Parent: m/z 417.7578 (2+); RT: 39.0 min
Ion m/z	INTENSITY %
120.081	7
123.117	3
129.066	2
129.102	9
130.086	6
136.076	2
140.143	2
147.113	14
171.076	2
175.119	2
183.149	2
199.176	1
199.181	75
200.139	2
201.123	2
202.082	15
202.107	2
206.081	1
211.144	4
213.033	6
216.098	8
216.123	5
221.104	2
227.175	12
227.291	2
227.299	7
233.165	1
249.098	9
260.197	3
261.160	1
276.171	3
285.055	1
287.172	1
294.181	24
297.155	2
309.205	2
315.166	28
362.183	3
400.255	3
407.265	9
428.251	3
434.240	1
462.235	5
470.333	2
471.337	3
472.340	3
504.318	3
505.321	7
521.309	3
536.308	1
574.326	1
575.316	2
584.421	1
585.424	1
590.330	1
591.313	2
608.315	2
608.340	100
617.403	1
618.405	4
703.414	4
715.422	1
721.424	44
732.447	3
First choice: IISNLFK [very strong]
Mods: none
Monoisotopic mass: 833.5011 Da
Precursor error: -0.1 ppm
Intensity explained: 77%
Backbone bonds with an ion: 6 of 6
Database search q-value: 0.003
Protein: CD81 antigen (CD81, P60033)
Termini: one end was not made by the enzyme
Residues the ladder does not order: none
Fragment matches:
y1 +K: 147.113
y2 +F: 294.181
y3 +L: 407.265
y4 +N: 521.309
y4^2: 261.160
y5 +S: 608.340
y6 +I: 721.424
b2 +II: 227.175
b4 +SN: 428.251
y1-H2O: 129.102
y1-NH3: 130.086
y2-H2O: 276.171
y5-H2O: 590.330
y5-NH3: 591.313
y6-H2O: 703.414
a2: 199.181
a4: 400.255
int IS: 201.123
int SN: 202.082
int ISN-H2O: 297.155
int ISN: 315.166
int SNLF: 462.235
immonium F: 120.081

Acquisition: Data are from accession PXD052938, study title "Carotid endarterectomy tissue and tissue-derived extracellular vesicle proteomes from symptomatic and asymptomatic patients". The biological source of the sample is Homo sapiens. Digestion protease: trypsin. Instrument: Orbitrap Exploris 480, HCD.